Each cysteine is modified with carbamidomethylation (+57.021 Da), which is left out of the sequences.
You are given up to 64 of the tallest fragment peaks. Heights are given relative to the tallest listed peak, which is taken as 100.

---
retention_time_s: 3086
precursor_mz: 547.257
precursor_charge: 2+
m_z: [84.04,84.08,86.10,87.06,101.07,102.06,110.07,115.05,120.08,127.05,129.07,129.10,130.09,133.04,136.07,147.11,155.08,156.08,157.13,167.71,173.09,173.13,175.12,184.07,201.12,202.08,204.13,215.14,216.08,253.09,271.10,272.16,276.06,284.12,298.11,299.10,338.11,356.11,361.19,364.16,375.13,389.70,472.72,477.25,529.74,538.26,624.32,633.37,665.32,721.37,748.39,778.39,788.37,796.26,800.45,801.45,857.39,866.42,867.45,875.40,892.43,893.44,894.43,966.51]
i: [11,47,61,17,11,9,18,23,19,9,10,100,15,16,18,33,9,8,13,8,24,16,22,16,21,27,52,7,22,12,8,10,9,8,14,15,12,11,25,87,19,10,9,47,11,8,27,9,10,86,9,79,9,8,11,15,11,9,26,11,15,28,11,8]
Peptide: GGSNGPFLCGK
Match confidence: confident
Calculated mass: 1092.5022 Da
Share of listed intensity explained: 62%
Observed mass: 1092.499 Da
Identified fragments: 84.08 is immonium K-NH3 | 86.10 is immonium L/I | 87.06 is a2 | 115.05 is b2 | 120.08 is immonium F | 129.10 is y1-H2O | 130.09 is y1-NH3 | 133.04 is immonium C(cam) | 147.11 is y1 | 155.08 is internal GP | 184.07 is b3-H2O | 202.08 is b3 | 204.13 is y2 | 298.11 is b4-H2O | 299.10 is b4-NH3 | 361.19 is y6(2+) | 364.16 is y3 | 389.70 is y7(2+) | 477.25 is y4 | 624.32 is y5 | 721.37 is y6 | 778.39 is y7 | 875.40 is y8-NH3 | 892.43 is y8

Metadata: The proteins had been digested by trypsin. Spectra were recorded on Q Exactive HF using HCD fragmentation.